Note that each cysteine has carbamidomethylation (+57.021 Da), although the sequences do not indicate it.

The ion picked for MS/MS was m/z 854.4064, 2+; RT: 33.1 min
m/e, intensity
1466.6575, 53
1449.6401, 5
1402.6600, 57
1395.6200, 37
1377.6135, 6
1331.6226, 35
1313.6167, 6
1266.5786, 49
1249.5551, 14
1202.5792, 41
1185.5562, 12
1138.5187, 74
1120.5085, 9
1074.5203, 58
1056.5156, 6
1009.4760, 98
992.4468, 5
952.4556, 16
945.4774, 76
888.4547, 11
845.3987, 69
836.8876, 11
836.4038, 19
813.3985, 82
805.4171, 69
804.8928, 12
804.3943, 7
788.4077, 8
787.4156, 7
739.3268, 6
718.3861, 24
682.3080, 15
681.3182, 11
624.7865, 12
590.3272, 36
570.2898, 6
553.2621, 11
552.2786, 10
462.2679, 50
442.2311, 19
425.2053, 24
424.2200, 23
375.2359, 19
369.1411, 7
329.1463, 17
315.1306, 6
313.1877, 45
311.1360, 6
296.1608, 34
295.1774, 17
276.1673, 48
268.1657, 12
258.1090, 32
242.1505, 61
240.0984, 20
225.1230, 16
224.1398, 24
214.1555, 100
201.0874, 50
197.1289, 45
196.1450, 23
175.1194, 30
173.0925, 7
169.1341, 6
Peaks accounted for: 214.1555 = a2; 1009.4760 = y9; 945.4774 = y9-CH4SO; 1138.5187 = y10; 805.4171 = y7; 845.3987 = parent-H2O²⁺; 242.1505 = b2; 1074.5203 = y10-CH4SO; 1402.6600 = y13-CH4SO; 1466.6575 = y13; 462.2679 = y4; 201.0874 = int AE; 1266.5786 = y11; 276.1673 = y2; 313.1877 = b3; 1202.5792 = y11-CH4SO; 1395.6200 = y12; 590.3272 = y5; 1331.6226 = y12-CH4SO; 296.1608 = b3-NH3; 258.1090 = int EQ; 175.1194 = y1; 718.3861 = y6; 224.1398 = b2-H2O; 425.2053 = b4-NH3; 424.2200 = b4-H2O; 240.0984 = int EQ-H2O; 375.2359 = y3; 442.2311 = b4; 329.1463 = int AEQ; 295.1774 = b3-H2O; 952.4556 = y8; 225.1230 = b2-NH3; 682.3080 = b6-NH3; 1249.5551 = y11-NH3; 624.7865 = y11-H2O²⁺; 888.4547 = y8-CH4SO; 553.2621 = b5-NH3; 681.3182 = b6-H2O; 552.2786 = b5-H2O; 1120.5085 = y10-H2O; 173.0925 = int AE-CO; 1377.6135 = y12-H2O; 739.3268 = b7-NH3; 315.1306 = int QEG; 311.1360 = int AEQ-H2O; 570.2898 = b5; 992.4468 = y9-NH3; 1449.6401 = y13-NH3
Best match: QLAEQEGM[+15.9949]SQQSVTR
Match confidence: 99%
Also possible: none close
Share of listed intensity explained: 86%
Cleavages seen: 13 of 14
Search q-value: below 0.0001
Precursor neutral mass: 1706.798 Da
Order not shown by the fragments: Q1-L2

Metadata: The sample analysed here came from Bombyx mori. Experimental condition: material: whole animal; time: pupa, day 3 post-pupation; stage: pupa. Protease for the digest: trypsin. Spectra were recorded on Orbitrap Exploris 480 using HCD fragmentation.